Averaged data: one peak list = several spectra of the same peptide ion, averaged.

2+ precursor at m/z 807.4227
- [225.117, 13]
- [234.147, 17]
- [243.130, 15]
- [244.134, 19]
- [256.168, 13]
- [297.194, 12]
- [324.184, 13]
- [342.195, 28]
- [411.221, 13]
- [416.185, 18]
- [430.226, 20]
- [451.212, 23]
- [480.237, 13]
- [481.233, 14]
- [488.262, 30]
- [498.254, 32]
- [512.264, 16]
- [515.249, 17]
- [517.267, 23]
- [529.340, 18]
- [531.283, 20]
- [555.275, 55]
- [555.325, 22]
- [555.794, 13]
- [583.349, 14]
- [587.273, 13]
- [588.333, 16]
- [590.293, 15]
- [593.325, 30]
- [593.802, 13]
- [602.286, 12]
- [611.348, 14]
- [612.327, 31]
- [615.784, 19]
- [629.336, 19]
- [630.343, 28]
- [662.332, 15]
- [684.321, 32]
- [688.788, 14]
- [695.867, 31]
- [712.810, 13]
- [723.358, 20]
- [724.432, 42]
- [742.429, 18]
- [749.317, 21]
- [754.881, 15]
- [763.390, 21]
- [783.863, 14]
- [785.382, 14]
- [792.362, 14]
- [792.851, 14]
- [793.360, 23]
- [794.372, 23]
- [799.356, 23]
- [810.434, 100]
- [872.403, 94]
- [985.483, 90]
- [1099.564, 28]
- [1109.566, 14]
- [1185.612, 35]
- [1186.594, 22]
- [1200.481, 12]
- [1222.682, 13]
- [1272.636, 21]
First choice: ELVSSIISTEPHSSK
Match confidence: 0.99
Formula: C69H116N18O26
Calculated monoisotopic mass: 1612.8308 Da
Residues the ladder does not order: E1-L2, S5-I6, P11-S13, S14-K15
Ions assigned:
* 234.147 = y2 +SK
* 555.275 = y5 +PHS
* 684.321 = y6 +E
* 785.382 = y7 +T
* 872.403 = y8 +S
* 985.483 = y9 +I
* 1185.612 = y11 +SI
* 593.325 = y11^2
* 1272.636 = y12 +S
* 243.130 = b2 +EL
* 342.195 = b3 +V
* 629.336 = b6 +SSI
* 742.429 = b7 +I
* 225.117 = b2-H2O
* 324.184 = b3-H2O
* 411.221 = b4-H2O
* 498.254 = b5-H2O
* 611.348 = b6-H2O
* 724.432 = b7-H2O

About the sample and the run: The biological material was derived from Zea mays. The fragments were produced by CID.